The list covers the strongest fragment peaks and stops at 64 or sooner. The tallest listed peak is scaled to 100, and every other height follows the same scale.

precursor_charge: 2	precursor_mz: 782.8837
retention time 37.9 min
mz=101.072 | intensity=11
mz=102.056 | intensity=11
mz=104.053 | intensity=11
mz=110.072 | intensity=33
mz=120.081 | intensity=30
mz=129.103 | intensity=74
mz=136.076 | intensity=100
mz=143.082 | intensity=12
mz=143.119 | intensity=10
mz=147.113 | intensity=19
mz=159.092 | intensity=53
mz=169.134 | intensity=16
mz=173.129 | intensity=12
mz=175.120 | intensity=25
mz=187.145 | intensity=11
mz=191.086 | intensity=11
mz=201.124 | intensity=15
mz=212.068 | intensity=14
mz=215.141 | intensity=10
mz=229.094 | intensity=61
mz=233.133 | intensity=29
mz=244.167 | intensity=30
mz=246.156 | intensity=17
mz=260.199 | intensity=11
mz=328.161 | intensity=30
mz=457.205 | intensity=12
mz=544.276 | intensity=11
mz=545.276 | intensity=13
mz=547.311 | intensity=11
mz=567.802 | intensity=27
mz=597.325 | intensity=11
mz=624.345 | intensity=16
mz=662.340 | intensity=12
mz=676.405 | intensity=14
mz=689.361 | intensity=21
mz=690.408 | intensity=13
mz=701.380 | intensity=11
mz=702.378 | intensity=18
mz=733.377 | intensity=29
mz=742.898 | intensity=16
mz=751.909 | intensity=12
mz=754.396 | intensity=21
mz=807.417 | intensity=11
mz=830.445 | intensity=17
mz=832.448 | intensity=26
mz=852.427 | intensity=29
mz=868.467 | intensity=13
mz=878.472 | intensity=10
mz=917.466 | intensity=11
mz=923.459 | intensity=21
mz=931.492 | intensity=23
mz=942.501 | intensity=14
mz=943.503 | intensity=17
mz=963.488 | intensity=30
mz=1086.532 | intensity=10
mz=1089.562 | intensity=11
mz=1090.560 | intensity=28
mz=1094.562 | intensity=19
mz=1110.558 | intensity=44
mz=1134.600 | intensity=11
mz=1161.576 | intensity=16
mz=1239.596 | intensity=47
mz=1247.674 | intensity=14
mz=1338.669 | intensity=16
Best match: SMWAFELDANGVPK
Estimated confidence: 90%
Alternatives: none
Precursor mass error: +8.7 ppm
Share of listed intensity explained: 21%
Bonds covered: 4 of 13
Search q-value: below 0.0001
From protein: Formate dehydrogenase, alpha subunit, selenocysteine-containing (fdnG-1, Q72EJ1)
Residues: 331-344
Taxon: Nitratidesulfovibrio vulgaris
Peak labels:
147.113 → y(1)
244.167 → y(2)
942.501 → y(9)
1089.562 → y(10)
129.103 → y(1)-H2O
191.086 → a(2)
102.056 → imm. E
104.053 → imm. M
120.081 → imm. F
159.092 → imm. W
943.503 → y(9) iso1

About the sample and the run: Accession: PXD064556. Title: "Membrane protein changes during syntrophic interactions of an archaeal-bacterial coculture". Organisms in this study: Nitratidesulfovibrio vulgaris str. Hildenborough and Methanococcus maripaludis S2. Experimental condition: material: whole cells; medium: CCMA medium, anaerobic, 37 °C; time: stationary phase. Proteolysis was carried out with trypsin. The instrument was Orbitrap Exploris 480, and the fragmentation method was HCD.